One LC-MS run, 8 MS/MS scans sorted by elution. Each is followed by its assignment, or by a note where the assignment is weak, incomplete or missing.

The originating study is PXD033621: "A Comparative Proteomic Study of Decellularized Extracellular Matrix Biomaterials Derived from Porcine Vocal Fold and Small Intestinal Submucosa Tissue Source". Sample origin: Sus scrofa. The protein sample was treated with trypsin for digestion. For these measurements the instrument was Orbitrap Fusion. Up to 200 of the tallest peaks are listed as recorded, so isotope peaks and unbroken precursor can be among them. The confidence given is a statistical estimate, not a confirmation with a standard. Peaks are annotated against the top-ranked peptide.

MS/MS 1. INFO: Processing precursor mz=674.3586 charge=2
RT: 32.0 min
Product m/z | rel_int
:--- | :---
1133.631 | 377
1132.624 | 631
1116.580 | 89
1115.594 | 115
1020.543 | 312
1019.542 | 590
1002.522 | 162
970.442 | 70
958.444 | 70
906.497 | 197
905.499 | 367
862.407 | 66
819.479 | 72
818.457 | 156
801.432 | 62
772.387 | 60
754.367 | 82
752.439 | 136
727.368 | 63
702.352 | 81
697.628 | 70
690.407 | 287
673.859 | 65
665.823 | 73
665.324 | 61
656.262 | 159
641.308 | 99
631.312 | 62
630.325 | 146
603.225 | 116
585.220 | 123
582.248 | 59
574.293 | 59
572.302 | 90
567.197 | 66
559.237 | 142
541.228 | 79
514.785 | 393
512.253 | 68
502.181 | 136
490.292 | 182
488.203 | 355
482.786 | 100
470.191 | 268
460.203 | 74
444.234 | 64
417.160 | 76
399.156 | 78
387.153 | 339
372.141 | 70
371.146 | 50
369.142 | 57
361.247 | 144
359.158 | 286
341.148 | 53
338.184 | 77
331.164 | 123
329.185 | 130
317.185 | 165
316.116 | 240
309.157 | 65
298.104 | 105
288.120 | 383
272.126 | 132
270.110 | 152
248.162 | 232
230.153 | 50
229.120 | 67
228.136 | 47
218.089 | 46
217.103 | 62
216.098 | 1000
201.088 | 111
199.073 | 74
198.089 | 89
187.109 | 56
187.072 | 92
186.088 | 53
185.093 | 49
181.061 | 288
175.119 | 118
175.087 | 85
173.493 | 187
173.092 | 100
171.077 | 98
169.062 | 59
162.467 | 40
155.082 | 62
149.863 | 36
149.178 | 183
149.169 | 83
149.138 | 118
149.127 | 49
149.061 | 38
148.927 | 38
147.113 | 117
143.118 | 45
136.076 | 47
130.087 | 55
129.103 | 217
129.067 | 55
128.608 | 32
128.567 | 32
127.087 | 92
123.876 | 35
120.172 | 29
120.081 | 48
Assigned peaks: y1 +K = 147.113 | y2 +T = 248.162 | y3 +I = 361.247 | y4 +E = 490.292 | y6 +SI = 690.407 | y7 +Q = 818.457 | y8 +S = 905.499 | y9 +N = 1019.542 | y10 +L = 1132.624 | b2 +SQ = 216.098 | b3 +L = 329.185 | y1-H2O = 129.103 | y1-NH3 = 130.087 | y2-H2O = 230.153 | y7-NH3 = 801.432 | y9-NH3 = 1002.522 | y10-NH3 = 1115.594 | b2-H2O = 198.089 | b2-NH3 = 199.073 | b5-H2O = 512.253 | b9-NH3 = 970.442 | b2 13C = 217.103 | y8 13C = 906.497 | y9 13C = 1020.543 | y10 13C = 1133.631
Sequence: SQLNSQSIEITK
Match confidence: firm, 99%
Other candidates: nothing close
Modified residues: none
Chemical formula: C56H98N16O22
Theoretical neutral mass: 1346.7042 Da

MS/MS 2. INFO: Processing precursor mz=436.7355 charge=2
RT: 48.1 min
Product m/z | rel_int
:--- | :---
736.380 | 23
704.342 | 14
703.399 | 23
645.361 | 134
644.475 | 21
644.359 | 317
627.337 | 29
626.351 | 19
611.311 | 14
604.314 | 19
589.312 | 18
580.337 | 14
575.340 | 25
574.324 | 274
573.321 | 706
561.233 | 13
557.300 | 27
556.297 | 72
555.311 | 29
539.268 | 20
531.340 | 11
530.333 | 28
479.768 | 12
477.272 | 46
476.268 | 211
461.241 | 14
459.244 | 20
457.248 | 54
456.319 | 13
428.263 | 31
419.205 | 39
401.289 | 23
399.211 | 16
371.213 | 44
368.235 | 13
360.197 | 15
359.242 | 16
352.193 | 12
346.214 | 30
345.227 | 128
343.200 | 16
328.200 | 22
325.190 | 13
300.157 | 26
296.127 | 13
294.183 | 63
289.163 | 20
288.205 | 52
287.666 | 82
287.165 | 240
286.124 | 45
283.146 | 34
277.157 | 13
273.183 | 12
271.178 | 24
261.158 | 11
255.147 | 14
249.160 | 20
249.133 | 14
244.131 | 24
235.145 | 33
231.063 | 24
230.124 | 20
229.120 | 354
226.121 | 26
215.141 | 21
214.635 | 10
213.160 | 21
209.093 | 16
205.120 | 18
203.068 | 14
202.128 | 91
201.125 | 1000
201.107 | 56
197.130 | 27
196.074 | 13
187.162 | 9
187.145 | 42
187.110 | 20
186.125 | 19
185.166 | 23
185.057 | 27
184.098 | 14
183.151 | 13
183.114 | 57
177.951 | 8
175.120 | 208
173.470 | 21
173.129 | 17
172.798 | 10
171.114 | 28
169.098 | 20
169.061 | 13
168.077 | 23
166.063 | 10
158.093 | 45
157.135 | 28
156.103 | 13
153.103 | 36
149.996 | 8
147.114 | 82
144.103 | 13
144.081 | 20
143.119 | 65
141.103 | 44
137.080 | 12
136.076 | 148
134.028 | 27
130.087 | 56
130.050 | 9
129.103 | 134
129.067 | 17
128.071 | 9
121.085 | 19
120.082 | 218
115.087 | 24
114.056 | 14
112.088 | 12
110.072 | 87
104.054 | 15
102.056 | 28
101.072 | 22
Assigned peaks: y1 +R = 175.120 | y2 +I = 288.205 | y3 +G = 345.227 | y4 +M = 476.268 | y5 +P = 573.321 | y5++ = 287.165 | y6 +A = 644.359 | b2 +DL = 229.120 | b3 +A = 300.157 | y1-NH3 = 158.093 | y2-NH3 = 271.178 | y3-NH3 = 328.200 | y4-NH3 = 459.244 | y5-NH3 = 556.297 | y6-NH3 = 627.337 | a2 = 201.125 | internal AP-CO = 141.103 | internal GI-CO = 143.119 | internal AP = 169.098 | internal GI = 171.114 | internal PMG = 286.124 | internal PMGI = 399.211 | immonium M = 104.054 | immonium R-NH3 = 112.088 | a2 13C = 202.128 | b2 13C = 230.124 | y5++ 13C = 287.666 | y4 13C = 477.272 | y5-NH3 13C = 557.300 | y5 13C = 574.324 | y6 13C = 645.361
Sequence: DLAPMGIR
Match confidence: firm, 99%
Other candidates: nothing close
Modified residues: none
Chemical formula: C37H65N11O11S
Theoretical neutral mass: 871.4586 Da
From protein: 3-hydroxyacyl-CoA dehydrogenase type-2 (HSD17B10, A0A8D1WB63)

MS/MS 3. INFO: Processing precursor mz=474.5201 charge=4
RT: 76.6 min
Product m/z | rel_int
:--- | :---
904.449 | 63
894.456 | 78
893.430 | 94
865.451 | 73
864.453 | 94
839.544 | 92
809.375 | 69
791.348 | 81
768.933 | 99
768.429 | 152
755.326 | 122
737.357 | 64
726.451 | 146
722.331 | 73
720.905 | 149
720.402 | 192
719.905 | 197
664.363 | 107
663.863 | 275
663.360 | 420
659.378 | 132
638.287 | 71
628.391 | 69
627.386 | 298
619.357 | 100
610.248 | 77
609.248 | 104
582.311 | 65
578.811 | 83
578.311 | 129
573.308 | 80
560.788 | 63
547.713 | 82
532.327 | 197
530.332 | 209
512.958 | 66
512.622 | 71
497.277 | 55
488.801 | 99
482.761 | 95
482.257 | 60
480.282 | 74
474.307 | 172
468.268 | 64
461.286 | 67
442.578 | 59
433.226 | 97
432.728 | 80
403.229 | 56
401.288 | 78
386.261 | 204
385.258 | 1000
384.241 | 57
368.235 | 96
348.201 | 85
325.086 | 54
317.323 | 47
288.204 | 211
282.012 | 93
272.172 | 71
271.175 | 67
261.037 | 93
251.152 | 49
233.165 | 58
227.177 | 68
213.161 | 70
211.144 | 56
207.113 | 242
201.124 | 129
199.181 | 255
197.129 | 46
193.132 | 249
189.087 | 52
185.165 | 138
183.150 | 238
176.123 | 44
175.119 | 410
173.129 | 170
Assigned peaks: y1 +R = 175.119 | y2 +I = 288.204 | y3 +P = 385.258 | y3++ = 193.132 | y4 +F = 532.327 | y5 +S = 619.357 | b2 +II = 227.177 | b7 = 864.453 | b7++ = 432.728 | b8++ +V = 482.257 | b10++ +LS = 582.311 | y2-NH3 = 271.175 | y3-NH3 = 368.235 | b10-H2O++ = 573.308 | a2 = 199.181 | internal PC[Carboxymethyl]NHV = 609.248 | internal PC[Carboxymethyl]NHVL = 722.331 | y1 13C = 176.123 | y3 13C = 386.261 | internal PC[Carboxymethyl]NHV 13C = 610.248 | b7 13C = 865.451
Sequence: IIKPC[Carboxymethyl]NHVLSLSFPIR
Match confidence: firm, 99%
Other candidates: nothing close
Modified residues: carboxymethylation on C5
Chemical formula: C87H143N23O22S
Theoretical neutral mass: 1894.0499 Da

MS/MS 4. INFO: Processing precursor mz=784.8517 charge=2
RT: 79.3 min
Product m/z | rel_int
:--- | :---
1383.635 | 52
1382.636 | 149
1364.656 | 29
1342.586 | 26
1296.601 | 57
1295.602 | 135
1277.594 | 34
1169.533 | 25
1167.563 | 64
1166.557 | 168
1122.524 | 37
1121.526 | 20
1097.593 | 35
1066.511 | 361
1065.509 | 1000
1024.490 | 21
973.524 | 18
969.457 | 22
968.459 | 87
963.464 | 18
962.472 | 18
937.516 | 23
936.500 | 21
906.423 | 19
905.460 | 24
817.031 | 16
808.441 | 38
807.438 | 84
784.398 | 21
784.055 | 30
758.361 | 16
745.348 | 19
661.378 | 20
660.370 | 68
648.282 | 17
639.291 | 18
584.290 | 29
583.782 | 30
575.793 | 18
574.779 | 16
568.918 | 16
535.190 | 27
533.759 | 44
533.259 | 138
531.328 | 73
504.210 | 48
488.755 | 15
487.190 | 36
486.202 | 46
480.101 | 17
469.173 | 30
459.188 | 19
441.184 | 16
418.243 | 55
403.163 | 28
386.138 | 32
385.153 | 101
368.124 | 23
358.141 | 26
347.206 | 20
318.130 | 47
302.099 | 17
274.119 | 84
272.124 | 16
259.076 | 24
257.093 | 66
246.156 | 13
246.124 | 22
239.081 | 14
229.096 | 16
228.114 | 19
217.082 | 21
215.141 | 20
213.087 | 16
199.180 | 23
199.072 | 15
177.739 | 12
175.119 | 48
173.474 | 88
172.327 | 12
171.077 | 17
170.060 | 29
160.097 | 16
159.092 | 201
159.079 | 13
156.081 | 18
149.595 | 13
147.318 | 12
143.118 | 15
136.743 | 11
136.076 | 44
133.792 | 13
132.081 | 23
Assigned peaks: y1 +R = 175.119 | y2 +A = 246.156 | y3 +T = 347.206 | y4 +A = 418.243 | y5 +I = 531.328 | y6 +E = 660.370 | y7 +F = 807.438 | y8 +C[Carboxymethyl] = 968.459 | y9 +P = 1065.509 | y9++ = 533.259 | y10 +T = 1166.557 | y10++ = 583.782 | y11 +E = 1295.602 | y12 +S = 1382.636 | b2 +WS = 274.119 | b3 +E = 403.163 | b4 +T = 504.210 | y10-H2O++ = 574.779 | y11-H2O = 1277.594 | b3-H2O = 385.153 | b4-H2O = 486.202 | a2 = 246.124 | internal SE-H2O = 199.072 | internal SE = 217.082 | internal PC[Carboxymethyl] = 259.076 | internal SET = 318.130 | internal PC[Carboxymethyl]FE = 535.190 | immonium W = 159.092 | immonium W 13C = 160.097 | y9++ 13C = 533.759 | y6 13C = 661.378 | y7 13C = 808.441 | y8 13C = 969.457 | y9 13C = 1066.511 | y10 13C = 1167.563 | y11 13C = 1296.601 | y12 13C = 1383.635
Sequence: WSETPC[Carboxymethyl]FEIATAR
Match confidence: good, 90%
Other candidates: nothing close
Modified residues: carboxymethylation on C6
Chemical formula: C69H101N17O23S
Theoretical neutral mass: 1567.6977 Da

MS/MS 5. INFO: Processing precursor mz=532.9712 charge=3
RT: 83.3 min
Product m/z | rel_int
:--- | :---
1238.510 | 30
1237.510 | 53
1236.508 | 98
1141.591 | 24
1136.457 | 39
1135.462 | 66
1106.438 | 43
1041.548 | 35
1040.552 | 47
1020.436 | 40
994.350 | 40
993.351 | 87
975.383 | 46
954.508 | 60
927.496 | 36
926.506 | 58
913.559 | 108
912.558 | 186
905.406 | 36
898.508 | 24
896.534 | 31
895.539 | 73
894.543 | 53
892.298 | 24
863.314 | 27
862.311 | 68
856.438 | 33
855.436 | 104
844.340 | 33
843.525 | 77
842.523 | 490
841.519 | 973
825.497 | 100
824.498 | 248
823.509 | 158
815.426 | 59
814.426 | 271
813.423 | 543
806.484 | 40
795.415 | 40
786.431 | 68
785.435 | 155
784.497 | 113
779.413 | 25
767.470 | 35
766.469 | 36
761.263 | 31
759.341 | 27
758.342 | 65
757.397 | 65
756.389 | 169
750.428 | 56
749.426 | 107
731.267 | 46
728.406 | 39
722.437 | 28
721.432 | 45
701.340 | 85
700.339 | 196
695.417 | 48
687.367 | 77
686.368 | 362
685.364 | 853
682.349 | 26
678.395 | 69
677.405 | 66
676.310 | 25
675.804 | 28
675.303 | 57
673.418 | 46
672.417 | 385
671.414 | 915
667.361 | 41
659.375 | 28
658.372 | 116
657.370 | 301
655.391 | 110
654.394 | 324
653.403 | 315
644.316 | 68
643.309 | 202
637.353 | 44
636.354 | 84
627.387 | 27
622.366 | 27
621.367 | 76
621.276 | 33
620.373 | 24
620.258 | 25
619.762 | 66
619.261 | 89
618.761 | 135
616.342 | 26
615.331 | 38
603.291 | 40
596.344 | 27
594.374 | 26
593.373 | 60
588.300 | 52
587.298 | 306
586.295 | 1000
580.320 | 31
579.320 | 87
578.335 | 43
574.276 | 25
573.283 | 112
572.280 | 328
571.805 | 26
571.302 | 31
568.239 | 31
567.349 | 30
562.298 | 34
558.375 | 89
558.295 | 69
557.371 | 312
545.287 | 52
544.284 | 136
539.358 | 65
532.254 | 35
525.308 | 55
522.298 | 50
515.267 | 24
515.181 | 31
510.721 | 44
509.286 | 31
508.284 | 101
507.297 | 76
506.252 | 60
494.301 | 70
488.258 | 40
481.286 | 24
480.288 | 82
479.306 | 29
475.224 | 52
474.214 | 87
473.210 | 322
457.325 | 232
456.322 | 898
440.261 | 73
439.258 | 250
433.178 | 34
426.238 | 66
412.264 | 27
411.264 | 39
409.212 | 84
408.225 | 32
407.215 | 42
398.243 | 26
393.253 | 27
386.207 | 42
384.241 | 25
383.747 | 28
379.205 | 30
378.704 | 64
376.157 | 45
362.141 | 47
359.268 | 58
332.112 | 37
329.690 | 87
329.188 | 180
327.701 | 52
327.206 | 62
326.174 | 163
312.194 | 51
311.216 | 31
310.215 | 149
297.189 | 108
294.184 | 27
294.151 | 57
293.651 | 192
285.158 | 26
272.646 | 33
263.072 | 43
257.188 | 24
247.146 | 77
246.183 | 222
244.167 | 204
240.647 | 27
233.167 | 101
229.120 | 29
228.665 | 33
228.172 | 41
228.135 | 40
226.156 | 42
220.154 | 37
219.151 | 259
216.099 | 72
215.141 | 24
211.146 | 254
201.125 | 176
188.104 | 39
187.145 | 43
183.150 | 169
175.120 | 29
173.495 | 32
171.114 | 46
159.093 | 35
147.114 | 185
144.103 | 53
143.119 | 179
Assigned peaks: y1 +K = 147.114 | y2 +V = 246.183 | y3 +L = 359.268 | y4 +P = 456.322 | y4++ = 228.665 | y5 +T = 557.371 | y6 +N = 671.414 | y7 +L = 784.497 | y8 +G = 841.519 | y9 +A = 912.558 | b2 +IP = 211.146 | b4 +LD = 439.258 | b5 +M[Oxidation] = 586.295 | b6 +V = 685.364 | b8 +AG = 813.423 | b9 +L = 926.506 | b10 +N = 1040.552 | b11 +T = 1141.591 | y2-H2O = 228.172 | y5-H2O = 539.358 | y6-H2O = 653.403 | y6-H2O++ = 327.206 | y6-NH3++ = 327.701 | y7-H2O++ = 383.747 | y7-NH3++ = 384.241 | y8-H2O = 823.509 | y8-NH3 = 824.498 | y9-H2O = 894.543 | y9-NH3 = 895.539 | b5-CH4SO = 522.298 | b6-CH4SO = 621.367 | b8-CH4SO = 749.426 | b8-H2O = 795.415 | a2 = 183.150 | a4 = 411.264 | a5 = 558.295 | a6 = 657.370 | a9 = 898.508 | internal VA-CO = 143.119 | internal VA = 171.114 | internal NT-CO = 188.104 | internal LD-CO = 201.125 | internal NT = 216.099 | internal LN = 228.135 | internal LD = 229.120 | internal DM[Oxidation] = 263.072 | internal GLN = 285.158 | internal TPL-H2O = 294.184 | internal PLV = 310.215 | internal TPL = 312.194 | internal PLD = 326.174 | internal DM[Oxidation]V = 362.141 | internal LDM[Oxidation] = 376.157 | internal GLNT = 386.207 | internal LNTP = 426.238 | internal DM[Oxidation]VA = 433.178 | internal PLDM[Oxidation] = 473.210 | internal LDM[Oxidation]V = 475.224 | internal PLDM[Oxidation]V = 572.280 | internal PLV 13C = 311.216 | b4 13C = 440.261 | y4 13C = 457.325 | internal PLDM[Oxidation] 13C = 474.214 | y5 13C = 558.375 | internal PLDM[Oxidation]V 13C = 573.283 | b5 13C = 587.298 | b5 13C2 = 588.300 | b6-CH4SO 13C = 622.366 | a6 13C = 658.372 | a6 13C2 = 659.375 | y6 13C = 672.417 | y6 13C2 = 673.418 | b6 13C = 686.368 | b6 13C2 = 687.367 | b8-CH4SO 13C = 750.428 | b8 13C = 814.426 | b8 13C2 = 815.426 | y8-NH3 13C = 825.497 | y8 13C = 842.523 | y8 13C2 = 843.525 | y9-NH3 13C = 896.534 | y9 13C = 913.559 | b10 13C = 1041.548
Sequence: IPLDM[Oxidation]VAGLNTPLVK
Match confidence: good, 95%
Other candidates: PILDM[Oxidation]VAGLNTPLVK (speculative, 5%)
These differ by one swap of neighbours.
Modified residues: oxidation on M5
Chemical formula: C72H125N17O21S
Theoretical neutral mass: 1595.8957 Da
From protein: BPI fold containing family B member 1 (BPIFB1, A0A8D1KXC5)

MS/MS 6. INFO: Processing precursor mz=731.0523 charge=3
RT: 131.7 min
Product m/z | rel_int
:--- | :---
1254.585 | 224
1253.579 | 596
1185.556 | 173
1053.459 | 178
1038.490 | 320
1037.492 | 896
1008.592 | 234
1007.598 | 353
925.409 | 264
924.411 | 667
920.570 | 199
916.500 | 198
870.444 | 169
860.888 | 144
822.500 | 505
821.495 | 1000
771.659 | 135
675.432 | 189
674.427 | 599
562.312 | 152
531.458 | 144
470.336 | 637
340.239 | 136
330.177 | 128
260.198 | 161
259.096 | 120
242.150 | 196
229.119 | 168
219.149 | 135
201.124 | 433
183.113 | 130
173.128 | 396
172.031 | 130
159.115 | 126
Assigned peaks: y2 +LK = 260.198 | y4 +PL = 470.336 | y6 +GF = 674.427 | y7 +F = 821.495 | y8 +V = 920.570 | y9 +S = 1007.598 | b2 +TV = 201.124 | b9 = 924.411 | b10 +I = 1037.492 | b2-H2O = 183.113 | b12-H2O = 1253.579 | a2 = 173.128 | y6 13C = 675.432 | y7 13C = 822.500 | b9 13C = 925.409 | y9 13C = 1008.592 | b10 13C = 1038.490 | b12-H2O 13C = 1254.585
Sequence: TVIGDHGDEIFSVFGFPLLK
Match confidence: good, 90%
Other candidates: nothing close
Modified residues: none
Chemical formula: C104H155N23O29
Theoretical neutral mass: 2190.1361 Da

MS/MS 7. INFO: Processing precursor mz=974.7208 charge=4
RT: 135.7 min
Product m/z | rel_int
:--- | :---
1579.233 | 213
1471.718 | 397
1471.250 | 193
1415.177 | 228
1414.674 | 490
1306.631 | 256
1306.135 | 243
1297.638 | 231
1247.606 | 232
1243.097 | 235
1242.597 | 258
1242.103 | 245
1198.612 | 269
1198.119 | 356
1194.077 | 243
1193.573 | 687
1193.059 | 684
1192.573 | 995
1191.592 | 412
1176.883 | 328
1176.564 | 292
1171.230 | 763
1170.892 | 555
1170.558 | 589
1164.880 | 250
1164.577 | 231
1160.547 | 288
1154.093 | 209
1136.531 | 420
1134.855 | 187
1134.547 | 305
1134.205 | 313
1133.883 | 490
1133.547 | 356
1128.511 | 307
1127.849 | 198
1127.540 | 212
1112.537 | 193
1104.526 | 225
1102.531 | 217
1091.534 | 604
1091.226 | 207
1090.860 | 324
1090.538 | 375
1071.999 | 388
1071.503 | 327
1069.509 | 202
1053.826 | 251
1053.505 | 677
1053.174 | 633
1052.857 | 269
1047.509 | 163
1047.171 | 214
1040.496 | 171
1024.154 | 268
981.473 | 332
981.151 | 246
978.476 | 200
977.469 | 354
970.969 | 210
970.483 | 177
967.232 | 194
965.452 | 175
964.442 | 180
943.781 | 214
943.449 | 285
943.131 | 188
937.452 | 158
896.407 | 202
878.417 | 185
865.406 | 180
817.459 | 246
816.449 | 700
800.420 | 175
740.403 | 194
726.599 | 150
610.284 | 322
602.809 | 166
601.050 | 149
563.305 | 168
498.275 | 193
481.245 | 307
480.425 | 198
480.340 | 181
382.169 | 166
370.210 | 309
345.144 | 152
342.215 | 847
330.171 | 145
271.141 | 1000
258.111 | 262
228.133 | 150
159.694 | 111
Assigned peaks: y5 = 563.305 | y8 +PGV = 816.449 | y9 +C[Carboxymethyl] = 977.469 | y10 +L = 1090.538 | y11 +T = 1191.592 | y17++ = 964.442 | y19++ +TL = 1071.503 | y21++ +LE = 1192.573 | y22++ +V = 1242.103 | y23++ +Q = 1306.135 | y25+++ +SE = 943.131 | y28+++ +SEL = 1052.857 | y30+++ +EL = 1133.547 | b3 +VGN = 271.141 | b4 +V = 370.210 | b5 +Q = 498.275 | b7 +EL = 740.403 | y23-NH3++ = 1297.638 | b5-NH3 = 481.245 | b6-NH3 = 610.284 | b20-NH3++ = 1102.531 | a4 = 342.215 | precursor-NH3++++ = 970.483 | internal ELS = 330.171 | internal SEQ = 345.144 | y8 13C = 817.459 | y9 13C = 978.476 | y19++ 13C = 1071.999 | y30+++ 13C = 1133.883 | y22++ 13C = 1242.597 | y22++ 13C2 = 1243.097 | y23++ 13C = 1306.631
Sequence: VGNVQELSELSEQVLETLHDAM[Oxidation]HETLC[Carboxymethyl]PGVTDISK
Match confidence: good, 90%
Other candidates: nothing close
Modified residues: oxidation on M22 and carboxymethylation on C27
Chemical formula: C164H267N43O62S2
Theoretical neutral mass: 3894.8503 Da

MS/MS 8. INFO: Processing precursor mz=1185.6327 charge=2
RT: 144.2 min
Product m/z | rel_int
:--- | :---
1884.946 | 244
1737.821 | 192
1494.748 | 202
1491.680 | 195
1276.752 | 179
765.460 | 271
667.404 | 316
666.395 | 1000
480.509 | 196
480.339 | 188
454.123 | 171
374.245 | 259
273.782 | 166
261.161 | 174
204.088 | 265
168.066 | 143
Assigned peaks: y6 = 666.395 | y7 +V = 765.460 | y13 = 1494.748 | b3 +LLF = 374.245 | internal LF = 261.161 | y6 13C = 667.404
Sequence: LLFLFLEDNELEEVPSPLPR
Match confidence: tentative, 60%
Other candidates: nothing close